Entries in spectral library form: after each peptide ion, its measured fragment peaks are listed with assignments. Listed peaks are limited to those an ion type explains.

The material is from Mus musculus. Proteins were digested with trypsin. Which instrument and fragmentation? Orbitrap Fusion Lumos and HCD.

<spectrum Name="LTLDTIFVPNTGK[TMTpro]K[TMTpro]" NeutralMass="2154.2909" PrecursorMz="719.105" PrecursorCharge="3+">
<msms>
  <ion mz="120.081" intensity="96" ann="immonium F"/>
  <ion mz="187.144" intensity="153" ann="a2"/>
  <ion mz="197.128" intensity="79" ann="b2-H2O"/>
  <ion mz="215.139" intensity="192" ann="b2"/>
  <ion mz="217.082" intensity="45" ann="internal DT"/>
  <ion mz="219.149" intensity="45" ann="internal FV-CO"/>
  <ion mz="229.119" intensity="33" ann="internal LD"/>
  <ion mz="233.165" intensity="33" ann="internal IF-CO"/>
  <ion mz="247.144" intensity="24" ann="internal FV"/>
  <ion mz="261.160" intensity="37" ann="internal IF"/>
  <ion mz="305.215" intensity="63" ann="intact tag"/>
  <ion mz="310.213" intensity="47" ann="b3-H2O"/>
  <ion mz="312.155" intensity="147" ann="internal TLD-H2O"/>
  <ion mz="330.166" intensity="148" ann="internal TLD"/>
  <ion mz="362.208" intensity="46" ann="internal TIF"/>
  <ion mz="425.239" intensity="33" ann="b4-H2O"/>
  <ion mz="431.213" intensity="31" ann="internal TLDT"/>
  <ion mz="443.249" intensity="43" ann="b4"/>
  <ion mz="451.320" intensity="134" ann="y1"/>
  <ion mz="470.825" intensity="38" ann="y3^2"/>
  <ion mz="477.236" intensity="31" ann="internal DTIF"/>
  <ion mz="521.350" intensity="66" ann="y4^2"/>
  <ion mz="526.287" intensity="73" ann="b5-H2O"/>
  <ion mz="544.298" intensity="46" ann="b5"/>
  <ion mz="578.371" intensity="55" ann="y5^2"/>
  <ion mz="617.891" intensity="35" ann="y6-H2O^2"/>
  <ion mz="618.384" intensity="36" ann="y6-NH3^2"/>
  <ion mz="626.898" intensity="1000" ann="y6^2"/>
  <ion mz="639.374" intensity="21" ann="b6-H2O"/>
  <ion mz="676.433" intensity="121" ann="y7^2"/>
  <ion mz="749.967" intensity="90" ann="y8^2"/>
  <ion mz="802.476" intensity="40" ann="internal PNTGK[TMTpro]"/>
  <ion mz="1252.789" intensity="110" ann="y6"/>
</msms>
</spectrum>
Chance of being right: 0.99

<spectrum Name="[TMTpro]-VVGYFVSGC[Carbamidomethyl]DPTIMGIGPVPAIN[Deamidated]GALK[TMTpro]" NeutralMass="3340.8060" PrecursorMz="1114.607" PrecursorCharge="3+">
<msms>
  <ion mz="120.081" intensity="102" ann="immonium F"/>
  <ion mz="141.102" intensity="115" ann="internal PA-CO"/>
  <ion mz="155.081" intensity="103" ann="internal GP"/>
  <ion mz="169.097" intensity="360" ann="internal PA"/>
  <ion mz="171.112" intensity="137" ann="internal GI"/>
  <ion mz="181.097" intensity="289" ann="internal PT-H2O"/>
  <ion mz="199.108" intensity="201" ann="internal PT"/>
  <ion mz="254.150" intensity="70" ann="internal GPV"/>
  <ion mz="282.180" intensity="97" ann="internal PAI"/>
  <ion mz="294.181" intensity="78" ann="internal PVP"/>
  <ion mz="296.124" intensity="195" ann="internal DPT-H2O"/>
  <ion mz="305.214" intensity="180" ann="intact tag"/>
  <ion mz="314.135" intensity="107" ann="internal DPT"/>
  <ion mz="376.288" intensity="140" ann="a1"/>
  <ion mz="397.208" intensity="261" ann="internal PAIN[Deamidated]"/>
  <ion mz="404.283" intensity="561" ann="b1"/>
  <ion mz="420.119" intensity="227" ann="internal SGC[Carbamidomethyl]D"/>
  <ion mz="451.320" intensity="816" ann="y1"/>
  <ion mz="503.351" intensity="378" ann="b2"/>
  <ion mz="525.265" intensity="144" ann="internal PAIN[Deamidated]GA"/>
  <ion mz="544.835" intensity="315" ann="y8^2"/>
  <ion mz="560.374" intensity="245" ann="b3"/>
  <ion mz="564.404" intensity="436" ann="y2"/>
  <ion mz="635.443" intensity="104" ann="y3"/>
  <ion mz="692.463" intensity="729" ann="y4"/>
  <ion mz="695.440" intensity="127" ann="a4"/>
  <ion mz="723.437" intensity="656" ann="b4"/>
  <ion mz="807.490" intensity="556" ann="y5"/>
  <ion mz="842.513" intensity="69" ann="a5"/>
  <ion mz="870.503" intensity="904" ann="b5"/>
  <ion mz="920.576" intensity="287" ann="y6"/>
  <ion mz="968.566" intensity="78" ann="y17-H2O^2"/>
  <ion mz="969.572" intensity="1000" ann="b6"/>
  <ion mz="991.615" intensity="87" ann="y7"/>
  <ion mz="1038.593" intensity="106" ann="b7-H2O"/>
  <ion mz="1056.601" intensity="366" ann="b7"/>
  <ion mz="1088.663" intensity="996" ann="y8"/>
  <ion mz="1273.654" intensity="281" ann="b9"/>
  <ion mz="1284.790" intensity="290" ann="y10"/>
  <ion mz="1341.806" intensity="365" ann="y11"/>
  <ion mz="1370.667" intensity="73" ann="b10-H2O"/>
  <ion mz="1388.683" intensity="588" ann="b10"/>
</msms>
</spectrum>
Chance of being right: 0.99